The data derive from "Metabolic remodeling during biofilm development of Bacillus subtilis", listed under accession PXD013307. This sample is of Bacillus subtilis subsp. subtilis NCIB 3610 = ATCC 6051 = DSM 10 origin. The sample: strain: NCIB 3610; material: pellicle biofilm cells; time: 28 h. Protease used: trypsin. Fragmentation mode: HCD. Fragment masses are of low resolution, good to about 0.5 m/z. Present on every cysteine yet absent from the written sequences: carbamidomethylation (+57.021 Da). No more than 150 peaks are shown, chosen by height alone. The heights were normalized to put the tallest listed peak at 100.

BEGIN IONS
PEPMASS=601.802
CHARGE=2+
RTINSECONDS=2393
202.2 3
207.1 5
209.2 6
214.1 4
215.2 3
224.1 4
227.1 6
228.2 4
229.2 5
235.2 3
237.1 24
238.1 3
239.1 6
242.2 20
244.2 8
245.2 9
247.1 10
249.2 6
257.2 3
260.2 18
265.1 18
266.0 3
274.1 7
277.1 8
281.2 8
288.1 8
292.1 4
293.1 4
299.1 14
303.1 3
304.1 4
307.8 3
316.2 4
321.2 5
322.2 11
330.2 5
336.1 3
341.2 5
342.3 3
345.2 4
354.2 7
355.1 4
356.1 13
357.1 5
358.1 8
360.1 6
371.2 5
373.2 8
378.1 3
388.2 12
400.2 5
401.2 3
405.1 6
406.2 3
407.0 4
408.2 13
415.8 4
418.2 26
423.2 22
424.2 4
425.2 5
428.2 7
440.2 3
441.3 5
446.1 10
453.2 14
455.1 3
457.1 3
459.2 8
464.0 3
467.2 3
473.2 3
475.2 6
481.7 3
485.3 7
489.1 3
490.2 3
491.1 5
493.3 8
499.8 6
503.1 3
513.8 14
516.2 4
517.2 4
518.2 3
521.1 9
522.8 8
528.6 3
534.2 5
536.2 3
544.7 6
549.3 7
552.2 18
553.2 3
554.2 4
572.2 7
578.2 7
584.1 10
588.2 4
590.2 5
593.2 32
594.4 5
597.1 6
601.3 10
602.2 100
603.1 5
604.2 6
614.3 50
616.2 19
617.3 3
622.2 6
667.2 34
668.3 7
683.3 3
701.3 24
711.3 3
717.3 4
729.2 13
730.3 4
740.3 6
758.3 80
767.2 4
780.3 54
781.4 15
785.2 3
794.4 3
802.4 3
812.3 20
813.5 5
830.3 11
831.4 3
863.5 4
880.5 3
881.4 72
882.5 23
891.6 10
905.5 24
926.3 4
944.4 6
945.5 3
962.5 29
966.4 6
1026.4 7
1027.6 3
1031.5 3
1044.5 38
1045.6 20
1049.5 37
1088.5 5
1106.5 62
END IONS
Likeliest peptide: SAYTLDEYLK
Probability correct: 99%
Not ruled out: nothing close
Mods: none; Monoisotopic mass: 1201.5867 Da; Explained intensity: 26%; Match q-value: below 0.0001; Protein match: Carbamoyl phosphate synthase pyrimidine-specific small chain (pyrAA, P25993); Location: 92-101; Taxon: Bacillus subtilis; Neutral mass: 1201.589 Da; Residues the ladder does not order: S1-A2, E7-Y8, L9-K10
Assignments: 242.2 y2-H2O, 260.2 y2, 304.1 b3-H2O, 322.2 b3, 405.1 b4-H2O, 423.2 y3 or b4, 522.8 y8++, 534.2 y4-H2O, 536.2 b5, 552.2 y4, 553.2 y4 13C, 593.2 prec-H2O++, 667.2 y5, 668.3 y5 13C, 780.3 y6, 781.4 y6 13C, 881.4 y7, 882.5 y7 13C, 1044.5 y8, 1045.6 y8 13C